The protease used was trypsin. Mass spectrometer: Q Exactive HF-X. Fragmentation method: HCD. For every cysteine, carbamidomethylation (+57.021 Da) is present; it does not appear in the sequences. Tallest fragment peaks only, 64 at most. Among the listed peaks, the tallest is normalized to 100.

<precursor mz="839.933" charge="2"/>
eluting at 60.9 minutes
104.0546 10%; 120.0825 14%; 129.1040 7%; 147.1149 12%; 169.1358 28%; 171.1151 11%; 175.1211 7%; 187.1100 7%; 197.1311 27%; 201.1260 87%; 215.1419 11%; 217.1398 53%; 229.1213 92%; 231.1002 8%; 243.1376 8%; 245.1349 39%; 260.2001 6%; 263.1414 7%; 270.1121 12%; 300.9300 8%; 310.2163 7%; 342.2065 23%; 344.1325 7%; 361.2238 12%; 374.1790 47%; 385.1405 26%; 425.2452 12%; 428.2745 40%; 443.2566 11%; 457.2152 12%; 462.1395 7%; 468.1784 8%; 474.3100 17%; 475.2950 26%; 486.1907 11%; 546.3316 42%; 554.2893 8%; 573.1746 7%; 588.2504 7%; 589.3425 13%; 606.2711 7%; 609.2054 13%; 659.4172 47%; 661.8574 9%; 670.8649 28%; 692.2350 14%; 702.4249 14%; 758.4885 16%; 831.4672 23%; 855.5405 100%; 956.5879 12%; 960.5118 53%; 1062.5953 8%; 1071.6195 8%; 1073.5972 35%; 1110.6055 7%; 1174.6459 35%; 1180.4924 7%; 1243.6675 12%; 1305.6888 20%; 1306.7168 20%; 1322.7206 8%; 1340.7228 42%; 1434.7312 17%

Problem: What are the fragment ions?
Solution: 217.1398 a2, 960.5118 y8, 374.1790 b3, 245.1349 b2, 1174.6459 y10, 1073.5972 y9, 831.4672 y7, 342.2065 internal LDL, 1305.6888 y11, 474.3100 y4, 1434.7312 y12, 702.4249 y6, 589.3425 y5, 361.2238 y3, 104.0546 imm M, 175.1211 y1, 606.2711 b5

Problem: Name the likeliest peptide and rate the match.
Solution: MLEMTIEELDLSVR
Est. probability: 0.99
Other contenders: none found

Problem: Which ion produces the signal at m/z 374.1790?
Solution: Ion b3 is the peak at m/z 374.1790: the first 3 residues (MLE), charge 1+.

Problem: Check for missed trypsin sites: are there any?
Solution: Count: 0.